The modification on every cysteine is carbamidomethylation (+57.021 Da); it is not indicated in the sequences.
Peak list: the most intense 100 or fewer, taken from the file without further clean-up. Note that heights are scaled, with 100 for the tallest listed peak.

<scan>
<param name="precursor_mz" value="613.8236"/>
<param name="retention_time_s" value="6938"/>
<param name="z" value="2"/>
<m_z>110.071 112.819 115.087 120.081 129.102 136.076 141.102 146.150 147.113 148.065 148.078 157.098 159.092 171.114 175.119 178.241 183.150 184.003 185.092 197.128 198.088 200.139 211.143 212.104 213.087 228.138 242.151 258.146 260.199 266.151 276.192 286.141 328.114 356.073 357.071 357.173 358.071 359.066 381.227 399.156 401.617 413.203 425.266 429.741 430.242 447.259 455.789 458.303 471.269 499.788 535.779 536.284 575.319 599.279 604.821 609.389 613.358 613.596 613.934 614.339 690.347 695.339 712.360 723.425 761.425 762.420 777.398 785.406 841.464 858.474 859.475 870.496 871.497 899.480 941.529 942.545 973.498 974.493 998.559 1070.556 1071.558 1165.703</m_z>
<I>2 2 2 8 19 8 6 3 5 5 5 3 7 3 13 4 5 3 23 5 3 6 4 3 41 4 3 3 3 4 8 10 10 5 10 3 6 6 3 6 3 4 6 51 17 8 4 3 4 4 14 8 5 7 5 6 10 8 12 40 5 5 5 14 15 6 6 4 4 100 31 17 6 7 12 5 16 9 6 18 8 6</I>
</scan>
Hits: {"GVPDPSVEWLK": "firm"}
Mods: none; Chemical formula: C57H87N13O17; Calculated monoisotopic mass: 1225.6343 Da; Explained intensity: 52%; Backbone bonds with an ion: 7 of 10; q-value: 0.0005; Organism: Caenorhabditis elegans; Precursor neutral mass: 1225.633 Da
Fragment matches:
y1 147.11
y2 260.20
y4 575.32
y6 761.43
y7 858.47
y7^2+ 429.74
y8 973.50
y9 1070.56
y9^2+ 535.78
b2 157.10
y7-NH3 841.46
a2 129.10
p-H2O^2+ 604.82
internal PS 185.09
internal VP 197.13
internal PD 213.09
internal PSVE 413.20
W immonium 159.09
y7^2+ M+1 430.24
y9^2+ M+1 536.28
y7 M+1 859.48
y8 M+1 974.49
y9 M+1 1071.56

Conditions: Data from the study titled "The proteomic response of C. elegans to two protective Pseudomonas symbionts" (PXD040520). Organism(s): Caenorhabditis elegans. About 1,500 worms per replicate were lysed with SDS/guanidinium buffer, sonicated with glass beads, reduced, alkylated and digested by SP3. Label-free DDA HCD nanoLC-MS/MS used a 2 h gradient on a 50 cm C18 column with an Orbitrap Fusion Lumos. Sample details: material: whole body; genotype: wild type; treatment: Pseudomonas lurida MYb11; time: 12 h post L4 (young adult); medium: peptone-free medium plates. enzyme=trypsin. The measurements used Orbitrap Fusion Lumos as the mass spectrometer and HCD for fragmentation.